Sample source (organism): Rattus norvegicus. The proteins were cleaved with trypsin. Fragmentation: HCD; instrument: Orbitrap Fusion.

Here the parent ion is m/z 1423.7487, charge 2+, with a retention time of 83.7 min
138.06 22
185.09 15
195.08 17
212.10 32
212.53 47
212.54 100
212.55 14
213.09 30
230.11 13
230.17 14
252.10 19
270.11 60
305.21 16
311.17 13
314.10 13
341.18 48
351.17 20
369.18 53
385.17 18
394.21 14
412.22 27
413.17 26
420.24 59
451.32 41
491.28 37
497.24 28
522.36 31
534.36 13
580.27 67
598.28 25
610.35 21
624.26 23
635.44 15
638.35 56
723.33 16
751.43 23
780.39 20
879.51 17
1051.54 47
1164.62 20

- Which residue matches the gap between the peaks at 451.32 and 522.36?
  gap=71.04; residue=alanine (A); residue mass=71.04

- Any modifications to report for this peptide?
  Yes - a TMTpro tag on the N-terminus and a TMTpro tag on K20.

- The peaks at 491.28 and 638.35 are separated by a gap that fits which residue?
  The two peaks differ by 147.07; this matches phenylalanine (F), residue mass 147.07.

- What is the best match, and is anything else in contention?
  [+304.2071]-DAFLGQDLPYTEEALDEIAK[+304.2071]
Estimated confidence: secure

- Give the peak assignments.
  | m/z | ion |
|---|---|
| 420.24 | b1 |
| 638.35 | b3 |
| 1051.54 | b7 |
| 451.32 | y1 |
| 491.28 | b2 |
| 522.36 | y2 |
| 751.43 | b4 |
| 610.35 | a3 |
| 1164.62 | b8 |
| 879.51 | y5 |
| 305.21 | whole tag |
| 635.44 | y3 |

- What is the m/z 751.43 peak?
  The peak at m/z 751.43 is b4: the first 4 residues (DAFL), charge 1+.